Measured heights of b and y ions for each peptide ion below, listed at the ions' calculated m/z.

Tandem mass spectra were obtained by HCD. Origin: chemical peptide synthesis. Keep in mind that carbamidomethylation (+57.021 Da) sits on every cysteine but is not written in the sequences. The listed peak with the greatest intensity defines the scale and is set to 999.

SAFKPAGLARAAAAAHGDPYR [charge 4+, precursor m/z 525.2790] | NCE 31
159.076	60	b2
175.119	40	y1
306.145	30	b3
372.675	150	y6++
408.193	20	y7++
435.235	360	y3
497.944	30	b16+++
516.951	20	b17+++
523.274	20	y16+++
550.262	50	y4
555.294	160	b18+++
555.625	999	y17+++
598.324	120	y18+++
606.846	20	b13++
607.283	180	y5
642.365	60	b14++
647.346	40	y19+++
677.883	150	b15++
744.342	30	y6
748.889	40	y15++
784.408	50	y16++
832.934	110	y17++

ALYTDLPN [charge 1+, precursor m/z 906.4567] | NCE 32
185.128	170	b2
230.114	999	y2
343.198	160	y3
348.192	180	b3
564.266	300	b5
677.350	60	b6

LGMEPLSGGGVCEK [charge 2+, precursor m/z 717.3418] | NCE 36
147.113	70	y1
171.113	130	b2
276.155	50	y2
302.153	220	b3
431.196	70	b4
436.186	440	y3
502.247	140	y10++
528.249	20	b5
535.254	70	y4
592.276	120	y5
649.297	170	y6
706.319	400	y7
793.351	809	y8
906.435	270	y9
1003.488	999	y10
1132.530	60	y11
1320.592	20	y13

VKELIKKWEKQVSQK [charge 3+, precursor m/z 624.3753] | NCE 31
147.113	102	y1
228.171	119	b2
275.171	34	y2
357.213	85	b3
359.216	17	y6++
362.203	85	y3
461.272	51	y4
470.297	34	b4
513.329	17	b8++
516.777	51	y8++
577.850	34	b9++
580.825	85	y9++
583.381	34	b5
589.330	68	y5
641.898	51	b10++
644.872	135	y10++
701.414	135	y11++
705.927	51	b11++
717.425	85	y6
755.461	34	b12++
757.956	254	y12++
798.977	34	b13++
822.478	999	y13++
846.468	51	y7
863.007	51	b14++
886.525	119	y14++
1032.547	102	y8
1160.642	51	y9

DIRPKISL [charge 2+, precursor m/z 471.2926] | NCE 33
132.102	340	y1
219.134	999	y2
229.118	60	b2
305.687	20	b5++
332.218	20	y3
357.237	170	y6++
362.229	240	b6++
385.219	390	b3
405.745	230	b7++
413.779	549	y7++
460.313	20	y4
482.272	20	b4
557.366	110	y5
610.367	919	b5
713.467	140	y6
723.451	539	b6
810.483	70	b7

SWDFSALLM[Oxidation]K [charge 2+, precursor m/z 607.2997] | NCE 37
147.113	110	y1
274.119	999	b2
294.148	749	y2
389.146	470	b3
407.232	470	y3
413.231	20	y7++
520.316	180	y4
591.353	160	y5
678.385	250	y6
825.454	170	y7
940.481	320	y8

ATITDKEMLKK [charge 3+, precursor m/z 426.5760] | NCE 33
147.113	689	y1
173.092	440	b2
260.170	20	y4++
275.208	340	y2
388.292	170	y3
388.739	230	y6++
446.252	230	y7++
496.776	999	y8++
519.332	280	y4
553.318	320	y9++
603.842	130	y10++
648.375	430	y5
776.470	330	y6
891.497	370	y7
992.544	609	y8

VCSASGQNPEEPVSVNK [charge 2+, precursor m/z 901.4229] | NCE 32
147.113	50	y1
260.106	330	b2
261.156	330	y2
347.138	140	b3
360.224	100	y3
418.175	50	b4
447.256	410	y4
499.761	20	y9++
505.208	30	b5
546.325	30	y5
562.229	20	b6
643.377	999	y6
690.288	70	b7
772.420	140	y7
804.331	90	b8
901.463	70	y8
998.515	729	y9
1112.558	240	y10
1159.468	30	b11
1240.617	30	y11
1297.638	140	y12
1384.670	150	y13
1455.707	50	y14
1542.740	100	y15

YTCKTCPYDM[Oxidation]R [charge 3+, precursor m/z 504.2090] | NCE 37
175.119	230	y1
265.118	230	b2
322.154	999	y2
349.152	154	y5++
425.149	38	b3
437.181	250	y3
543.739	135	y8++
553.244	19	b4
600.245	250	y4
623.754	115	y9++
654.292	58	b5
674.278	77	y10++
697.297	653	y5
814.322	38	b6
857.328	230	y6
958.376	346	y7
1086.471	58	y8